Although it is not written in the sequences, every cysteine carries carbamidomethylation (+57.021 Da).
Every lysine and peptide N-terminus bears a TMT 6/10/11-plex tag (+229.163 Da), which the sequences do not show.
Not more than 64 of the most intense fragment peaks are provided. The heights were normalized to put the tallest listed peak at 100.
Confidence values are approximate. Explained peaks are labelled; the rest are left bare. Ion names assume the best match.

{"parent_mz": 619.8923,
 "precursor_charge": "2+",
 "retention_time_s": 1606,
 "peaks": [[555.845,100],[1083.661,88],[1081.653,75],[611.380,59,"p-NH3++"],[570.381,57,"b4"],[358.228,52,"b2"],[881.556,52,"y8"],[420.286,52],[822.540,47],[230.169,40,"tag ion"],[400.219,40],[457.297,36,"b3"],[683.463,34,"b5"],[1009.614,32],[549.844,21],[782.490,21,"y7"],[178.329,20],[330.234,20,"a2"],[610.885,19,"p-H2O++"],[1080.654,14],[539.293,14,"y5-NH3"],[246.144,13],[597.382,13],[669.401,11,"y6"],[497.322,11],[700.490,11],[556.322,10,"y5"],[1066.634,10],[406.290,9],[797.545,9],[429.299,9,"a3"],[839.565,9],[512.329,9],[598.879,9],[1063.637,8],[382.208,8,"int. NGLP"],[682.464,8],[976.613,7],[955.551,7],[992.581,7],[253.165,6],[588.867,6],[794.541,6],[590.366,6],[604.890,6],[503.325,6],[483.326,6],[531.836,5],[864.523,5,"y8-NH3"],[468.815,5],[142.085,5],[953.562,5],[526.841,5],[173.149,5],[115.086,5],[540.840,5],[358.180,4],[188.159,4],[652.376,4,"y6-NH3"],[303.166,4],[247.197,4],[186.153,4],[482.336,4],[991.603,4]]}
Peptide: GAVLINGLPR, 90%
Chemical formula: C53[13C]4H100N15[15N]O14
Calculated mass: 1237.7709 Da
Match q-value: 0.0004
Taxon: Homo sapiens
Precursor neutral mass: 1237.770 Da

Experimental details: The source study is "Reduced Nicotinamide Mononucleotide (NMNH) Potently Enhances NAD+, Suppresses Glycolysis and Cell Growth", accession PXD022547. The origin of the sample is Homo sapiens. Sample details: material: cultured cells. Enzyme used for proteolysis: trypsin. MS/MS on Orbitrap Fusion Lumos, fragmentation by HCD.